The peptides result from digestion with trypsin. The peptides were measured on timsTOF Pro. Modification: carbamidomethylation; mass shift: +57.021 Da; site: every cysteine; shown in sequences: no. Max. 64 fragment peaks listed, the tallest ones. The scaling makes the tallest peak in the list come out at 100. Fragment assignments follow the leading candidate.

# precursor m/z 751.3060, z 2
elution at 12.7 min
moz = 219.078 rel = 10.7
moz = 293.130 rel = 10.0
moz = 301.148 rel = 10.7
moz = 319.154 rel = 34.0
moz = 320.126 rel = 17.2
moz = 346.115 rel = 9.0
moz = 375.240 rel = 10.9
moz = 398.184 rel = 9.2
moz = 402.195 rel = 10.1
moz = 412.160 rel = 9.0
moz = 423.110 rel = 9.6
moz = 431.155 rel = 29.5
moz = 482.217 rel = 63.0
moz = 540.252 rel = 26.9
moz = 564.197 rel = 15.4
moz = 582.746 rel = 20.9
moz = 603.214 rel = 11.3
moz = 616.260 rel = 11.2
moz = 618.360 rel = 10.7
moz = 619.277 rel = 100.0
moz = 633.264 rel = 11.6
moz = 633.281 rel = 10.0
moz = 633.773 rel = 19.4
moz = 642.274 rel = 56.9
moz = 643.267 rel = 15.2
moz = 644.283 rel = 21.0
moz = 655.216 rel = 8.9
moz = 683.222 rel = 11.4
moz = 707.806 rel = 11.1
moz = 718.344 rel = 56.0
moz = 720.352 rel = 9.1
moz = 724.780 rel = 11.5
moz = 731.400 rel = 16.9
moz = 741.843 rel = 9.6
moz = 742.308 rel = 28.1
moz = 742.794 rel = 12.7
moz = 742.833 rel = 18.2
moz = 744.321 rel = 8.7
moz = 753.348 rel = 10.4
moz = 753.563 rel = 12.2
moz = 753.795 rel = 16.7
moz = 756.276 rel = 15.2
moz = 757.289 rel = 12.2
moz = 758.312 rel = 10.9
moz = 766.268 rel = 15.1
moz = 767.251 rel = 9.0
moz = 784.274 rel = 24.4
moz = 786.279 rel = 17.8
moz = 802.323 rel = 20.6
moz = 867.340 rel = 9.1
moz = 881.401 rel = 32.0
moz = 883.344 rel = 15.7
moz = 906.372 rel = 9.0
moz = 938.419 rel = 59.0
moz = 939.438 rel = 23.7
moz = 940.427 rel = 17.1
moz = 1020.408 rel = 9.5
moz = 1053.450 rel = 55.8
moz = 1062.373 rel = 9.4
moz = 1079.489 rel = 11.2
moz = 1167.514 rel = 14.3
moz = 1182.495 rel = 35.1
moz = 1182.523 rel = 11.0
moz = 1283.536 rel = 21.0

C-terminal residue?
K, lysine.

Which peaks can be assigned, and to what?
y3	319.154
y4	482.217
y5	619.277
y6	718.344
y7	881.401
y8	938.419
y9	1053.450
y10	1182.495
y11	1283.536
y11++	642.274
y12++	707.806
b2	219.078
b3	320.126
b5	564.197
b7	784.274
b8	883.344
b9	1020.408
y3-H2O	301.148
y10-H2O++	582.746
y11-H2O++	633.281
y11-NH3++	633.773
b4-H2O	431.155
b6-H2O	603.214
b7-H2O	766.268
a7	756.276
prec-H2O++	742.308
prec-NH3++	742.794

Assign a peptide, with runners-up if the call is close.
SMTEDGYVHYGDK
Certainty: 0.99

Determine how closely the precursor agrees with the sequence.
Expected m/z 751.3168; deviation -14.4 ppm.

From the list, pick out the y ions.
y3, y4, y5, y6, y7, y8, y9, y10, y11 and y12.